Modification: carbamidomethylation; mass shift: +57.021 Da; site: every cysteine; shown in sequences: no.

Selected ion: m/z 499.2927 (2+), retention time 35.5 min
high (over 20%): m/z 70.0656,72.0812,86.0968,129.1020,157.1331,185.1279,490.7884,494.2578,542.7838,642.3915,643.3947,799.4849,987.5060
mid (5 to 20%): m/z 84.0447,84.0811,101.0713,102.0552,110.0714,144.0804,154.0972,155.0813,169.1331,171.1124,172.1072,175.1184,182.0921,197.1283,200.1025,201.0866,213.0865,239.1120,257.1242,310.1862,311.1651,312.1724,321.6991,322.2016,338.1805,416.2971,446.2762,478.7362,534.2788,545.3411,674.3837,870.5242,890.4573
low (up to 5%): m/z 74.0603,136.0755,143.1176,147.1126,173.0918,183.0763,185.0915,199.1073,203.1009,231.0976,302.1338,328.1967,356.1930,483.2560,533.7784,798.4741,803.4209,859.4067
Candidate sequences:
* QAGVPVTAVR - 0.99
PTMs: none
Elemental formula: C43H76N14O13
Share of listed intensity explained: 28%
Source protein: Lipase (RAM_01600, A0A9R0NQM0)
Protein positions: 274-283
Annotated peaks: 175.12 (y1), 446.28 (y4), 545.34 (y5), 642.39 (y6), 321.70 (y6(2+)), 798.47 (y8), 200.10 (b2), 257.12 (b3), 356.19 (b4), 328.20 (y3-NH3), 182.09 (b2-H2O), 183.08 (b2-NH3), 239.11 (b3-H2O), 338.18 (b4-H2O), 101.07 (a1), 172.11 (a2), 70.07 (immonium P), 72.08 (immonium V), 74.06 (immonium T), 84.04 (immonium Q-NH3)
Probable co-eluting peptide: LAETPPSEEELRK [z=3] - 147.11 (y1), 185.13 (b2), 416.30 (y3), 674.38 (y5), 803.42 (y6), 890.46 (y7), 987.51 (y8)

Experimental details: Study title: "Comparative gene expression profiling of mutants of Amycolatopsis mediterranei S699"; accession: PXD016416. Sampled organism(s): Amycolatopsis mediterranei S699. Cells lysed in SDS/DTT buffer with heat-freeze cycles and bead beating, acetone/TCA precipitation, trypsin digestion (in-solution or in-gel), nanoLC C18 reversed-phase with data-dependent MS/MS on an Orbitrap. The sample: material: cells. The enzyme used for digestion was trypsin. MS used: Q Exactive.